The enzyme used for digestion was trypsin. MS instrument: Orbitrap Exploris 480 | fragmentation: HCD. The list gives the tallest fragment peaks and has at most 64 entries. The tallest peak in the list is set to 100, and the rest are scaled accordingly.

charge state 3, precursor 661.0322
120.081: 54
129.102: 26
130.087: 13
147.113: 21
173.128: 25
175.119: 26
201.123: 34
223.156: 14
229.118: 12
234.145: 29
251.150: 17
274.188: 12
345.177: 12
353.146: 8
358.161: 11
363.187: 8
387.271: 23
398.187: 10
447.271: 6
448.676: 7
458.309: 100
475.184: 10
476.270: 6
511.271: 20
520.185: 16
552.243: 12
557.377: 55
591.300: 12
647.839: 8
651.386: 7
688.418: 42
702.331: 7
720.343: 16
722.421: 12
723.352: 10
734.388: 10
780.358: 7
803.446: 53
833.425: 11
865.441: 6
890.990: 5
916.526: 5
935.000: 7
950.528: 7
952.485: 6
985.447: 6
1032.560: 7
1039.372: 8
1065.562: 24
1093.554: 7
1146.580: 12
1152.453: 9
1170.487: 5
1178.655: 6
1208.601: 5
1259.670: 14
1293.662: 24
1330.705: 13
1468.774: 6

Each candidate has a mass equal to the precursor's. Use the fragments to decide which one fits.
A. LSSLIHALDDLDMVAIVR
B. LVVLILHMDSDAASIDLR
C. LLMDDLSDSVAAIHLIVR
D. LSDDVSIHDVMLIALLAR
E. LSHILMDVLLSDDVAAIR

LSSLIHALDDLDMVAIVR, option A. Matched b and y ions: 20 for A, 1 for B, 3 for C, 3 for D and 3 for E.

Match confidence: 0.99
Fragment annotation:
- a2, 173.13
- y1, 175.12
- b2, 201.12
- internal IH-CO, 223.16
- internal LD, 229.12
- internal IH, 251.15
- y2, 274.19
- y3, 387.27
- y4, 458.31
- internal DLDM, 475.18
- y5, 557.38
- b6, 651.39
- y6, 688.42
- b7, 722.42
- y13^2, 734.39
- y7, 803.45
- y16^2, 890.99
- y8, 916.53
- b9, 950.53
- b10, 1065.56
- y10, 1146.58
- b11, 1178.66
- y11, 1259.67
- b12, 1293.66
- y12, 1330.71